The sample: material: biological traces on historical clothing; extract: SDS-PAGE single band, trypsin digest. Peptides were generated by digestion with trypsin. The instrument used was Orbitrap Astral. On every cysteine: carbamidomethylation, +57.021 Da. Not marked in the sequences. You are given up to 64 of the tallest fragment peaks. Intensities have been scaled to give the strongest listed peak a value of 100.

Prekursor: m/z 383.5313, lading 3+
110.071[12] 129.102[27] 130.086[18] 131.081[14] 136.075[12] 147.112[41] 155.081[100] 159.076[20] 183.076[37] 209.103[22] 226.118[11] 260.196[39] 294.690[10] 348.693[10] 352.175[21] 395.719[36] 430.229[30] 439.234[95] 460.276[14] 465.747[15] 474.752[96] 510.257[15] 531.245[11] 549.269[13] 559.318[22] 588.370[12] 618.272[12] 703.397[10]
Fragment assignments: y9^2+ 474.752 | y8^2+ 439.234 | y1 147.112 | y2 260.196 | b2-H2O 183.076 | y7^2+ 395.719 | y8-H2O^2+ 430.229 | y1-H2O 129.102 | internal AS 159.076 | y1-NH3 130.086 | y9-H2O^2+ 465.747 | internal AS-CO 131.081 | y4 460.276 | y5 588.370 | y5^2+ 294.690 | y6 703.397
Putative peptide: EAASSDKAELK [99%]
Modifications: none | Formula: C47H81N13O20 | Error: -0.0 ppm | Explained intensity: 66% | Bonds covered: 8 of 10 | Precursor neutral mass: 1147.572 Da | Residues the ladder does not order: E1-A2, A8-E9